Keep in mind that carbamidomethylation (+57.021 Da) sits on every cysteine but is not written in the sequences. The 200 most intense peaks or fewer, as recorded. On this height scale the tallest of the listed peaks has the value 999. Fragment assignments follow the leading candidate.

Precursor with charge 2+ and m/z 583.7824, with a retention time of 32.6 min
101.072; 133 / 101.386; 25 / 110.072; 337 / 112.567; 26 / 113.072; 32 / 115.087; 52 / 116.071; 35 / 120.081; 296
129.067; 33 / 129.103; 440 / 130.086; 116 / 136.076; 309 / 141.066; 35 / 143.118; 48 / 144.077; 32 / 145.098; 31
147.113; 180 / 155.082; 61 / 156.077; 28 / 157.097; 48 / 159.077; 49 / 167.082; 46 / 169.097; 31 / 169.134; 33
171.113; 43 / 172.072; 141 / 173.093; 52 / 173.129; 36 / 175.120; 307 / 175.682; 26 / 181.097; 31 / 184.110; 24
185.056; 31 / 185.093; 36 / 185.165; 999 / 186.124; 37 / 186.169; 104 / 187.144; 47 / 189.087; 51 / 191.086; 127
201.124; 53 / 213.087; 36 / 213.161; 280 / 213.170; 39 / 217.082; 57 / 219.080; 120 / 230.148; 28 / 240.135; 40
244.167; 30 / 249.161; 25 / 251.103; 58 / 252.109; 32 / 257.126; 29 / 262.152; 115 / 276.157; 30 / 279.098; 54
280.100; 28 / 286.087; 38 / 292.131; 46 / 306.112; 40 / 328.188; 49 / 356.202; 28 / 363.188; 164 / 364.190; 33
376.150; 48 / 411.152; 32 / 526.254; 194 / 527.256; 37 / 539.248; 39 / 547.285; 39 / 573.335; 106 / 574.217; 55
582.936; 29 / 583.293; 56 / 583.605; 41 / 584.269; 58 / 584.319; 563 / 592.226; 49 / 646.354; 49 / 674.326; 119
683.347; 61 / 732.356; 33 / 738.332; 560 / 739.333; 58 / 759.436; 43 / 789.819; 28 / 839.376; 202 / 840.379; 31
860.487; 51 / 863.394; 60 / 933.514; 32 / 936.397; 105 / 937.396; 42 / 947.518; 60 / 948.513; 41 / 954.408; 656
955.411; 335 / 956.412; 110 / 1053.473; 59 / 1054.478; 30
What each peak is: 147.113 (y1+ +K) | 276.157 (y2+ +E) | 363.188 (y3+ +S) | 526.254 (y4+ +Y) | 738.332 (y6+ +PD) | 839.376 (y7+ +T) | 954.408 (y8+ +D) | 1053.473 (y9+ +V) | 213.161 (b2+ +LV) | 328.188 (b3+ +D) | 129.103 (y1-H2O+) | 130.086 (y1-NH3+) | 936.397 (y8-H2O+) | 185.165 (a2+) | 185.093 (internal PD-CO) | 189.087 (internal DT-CO) | 213.087 (internal PD) | 217.082 (internal DT) | 251.103 (internal YS) | 279.098 (internal DY) | 376.150 (internal PDY) | 592.226 (internal PDYSE) | 136.076 (immonium Y) | 186.169 (a2+ M+1) | 364.190 (y3+ M+1) | 527.256 (y4+ M+1) | 739.333 (y6+ M+1) | 840.379 (y7+ M+1) | 937.396 (y8-H2O+ M+1) | 955.411 (y8+ M+1) | 956.412 (y8+ M+2) | 1054.478 (y9+ M+1)
Sequences that fit:
#1 LVDTPDYSEK (0.99)
Modified residues: none | Formula: C51H79N11O20 | Calculated mass: 1165.5503 Da | Explained intensity: 55% | Backbone bonds with an ion: 8 of 9 | Organism: Homo sapiens | Residues the ladder does not order: P5-D6

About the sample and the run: Species sampled: Homo sapiens. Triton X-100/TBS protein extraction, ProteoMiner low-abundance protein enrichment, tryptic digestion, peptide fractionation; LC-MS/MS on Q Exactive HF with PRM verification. The sample: material: bladder tissue; method: LC-MS/MS, Q Exactive HF. MS/MS fragmentation: HCD.